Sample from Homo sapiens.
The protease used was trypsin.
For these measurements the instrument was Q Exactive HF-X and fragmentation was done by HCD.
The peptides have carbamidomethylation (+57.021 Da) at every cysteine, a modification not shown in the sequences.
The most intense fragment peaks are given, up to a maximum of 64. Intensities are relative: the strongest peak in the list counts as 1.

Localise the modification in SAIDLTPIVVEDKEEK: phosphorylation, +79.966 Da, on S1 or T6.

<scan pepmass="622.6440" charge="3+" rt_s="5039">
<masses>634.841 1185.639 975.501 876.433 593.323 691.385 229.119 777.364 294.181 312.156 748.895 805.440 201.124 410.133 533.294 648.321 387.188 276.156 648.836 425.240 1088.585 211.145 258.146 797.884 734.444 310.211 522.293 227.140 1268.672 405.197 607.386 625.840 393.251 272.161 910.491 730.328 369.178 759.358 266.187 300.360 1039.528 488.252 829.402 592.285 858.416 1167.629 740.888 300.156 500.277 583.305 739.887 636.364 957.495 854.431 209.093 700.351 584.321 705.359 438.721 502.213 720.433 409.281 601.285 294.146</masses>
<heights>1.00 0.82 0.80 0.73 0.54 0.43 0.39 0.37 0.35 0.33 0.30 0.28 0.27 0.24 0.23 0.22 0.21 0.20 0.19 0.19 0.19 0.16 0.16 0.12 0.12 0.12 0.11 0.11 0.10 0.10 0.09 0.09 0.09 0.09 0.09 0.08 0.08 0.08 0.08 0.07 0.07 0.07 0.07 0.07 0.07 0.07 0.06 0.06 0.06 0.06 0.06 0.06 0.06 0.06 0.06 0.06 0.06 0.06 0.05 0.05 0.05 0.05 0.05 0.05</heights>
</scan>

site: T6 | peptide: SAIDLT[Phospho]PIVVEDKEEK. T6 fits b3 at 272.161, b5 at 500.277 and y13++ at 797.884; the alternative, S1, fails to.

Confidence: 99%
What each peak is: 201.124 (ID-CO internal); 211.145 (PI internal); 229.119 (ID internal); 258.146 (y2-H2O); 272.161 (b3); 276.156 (y2); 300.156 (AID internal); 310.211 (PIV internal); 369.178 (b4-H2O); 387.188 (b4); 405.197 (y3); 409.281 (PIVV internal); 410.133 (DLT[Phospho] internal); 438.721 (y7++); 488.252 (y8++); 500.277 (b5); 502.213 (EDKE internal); 533.294 (y4); 583.305 (b6-H3PO4); 584.321 (y10-H2O++); 593.323 (y10++); 634.841 (y11-H3PO4++); 648.321 (y5); 691.385 (y12-H3PO4++); 748.895 (y13-H3PO4++); 759.358 (y6-H2O); 777.364 (y6); 797.884 (y13++); 805.440 (y14-H3PO4++); 854.431 (y14++); 858.416 (y7-H2O); 876.433 (y7); 957.495 (y8-H2O); 975.501 (y8); 1088.585 (y9); 1167.629 (y10-H2O); 1185.639 (y10); 1268.672 (y11-H3PO4)